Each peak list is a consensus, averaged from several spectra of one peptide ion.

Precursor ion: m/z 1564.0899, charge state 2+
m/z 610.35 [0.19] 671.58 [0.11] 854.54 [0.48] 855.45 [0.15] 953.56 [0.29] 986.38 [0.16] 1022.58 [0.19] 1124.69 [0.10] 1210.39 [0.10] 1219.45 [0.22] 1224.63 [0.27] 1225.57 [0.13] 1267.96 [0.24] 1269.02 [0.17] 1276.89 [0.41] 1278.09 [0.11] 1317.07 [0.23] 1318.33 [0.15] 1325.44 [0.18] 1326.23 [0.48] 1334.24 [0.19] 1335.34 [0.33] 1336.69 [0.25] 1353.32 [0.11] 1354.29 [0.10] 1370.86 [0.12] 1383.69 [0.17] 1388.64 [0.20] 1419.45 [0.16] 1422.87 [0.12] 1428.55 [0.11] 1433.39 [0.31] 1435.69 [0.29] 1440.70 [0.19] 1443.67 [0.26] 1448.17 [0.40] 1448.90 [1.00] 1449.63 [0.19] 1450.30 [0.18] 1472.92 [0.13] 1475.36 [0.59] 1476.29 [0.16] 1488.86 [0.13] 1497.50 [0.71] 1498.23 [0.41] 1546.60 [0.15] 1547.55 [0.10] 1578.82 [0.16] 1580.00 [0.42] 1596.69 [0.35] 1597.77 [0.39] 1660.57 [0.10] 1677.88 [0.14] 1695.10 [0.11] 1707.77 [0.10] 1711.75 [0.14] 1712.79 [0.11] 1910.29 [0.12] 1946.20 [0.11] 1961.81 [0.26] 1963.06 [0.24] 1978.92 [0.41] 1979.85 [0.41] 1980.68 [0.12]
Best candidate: (me2)-VHDDDEDVS(ph)S(ph)EDENETHNSNAVYYK(me2)
Conf.: 0.98
PTMs: dimethylation on the N-terminus, phosphorylation on S9, phosphorylation on S10 and dimethylation on K25; Theoretical neutral mass: 3126.1653 Da; Share of listed intensity explained: 29%; Bonds covered: 10 of 24; From protein: Nitrate reductase [NADH] 2 (NIA2, P11035); Position in protein: 54-78
Peak labels:
610.35	b5
671.58	y5
854.54	b7
855.45	b7 isotope
953.56	b8
986.38	y8
1022.58	b9-H3PO4 or b17-H3PO4++
1224.63	y10
1225.57	y10 isotope
1317.07	y21++
1318.33	b11-H3PO4
1336.69	y11-NH3
1388.64	a11
1433.39	b12-H3PO4
1578.82	y13-H2O
1596.69	y13
1597.77	y13 isotope
1660.57	b13
1711.75	y14
1712.79	y14 isotope

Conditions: Sample species: Arabidopsis thaliana. Fragmentation: CID. MS2 resolution: low (0.5 m/z tolerance).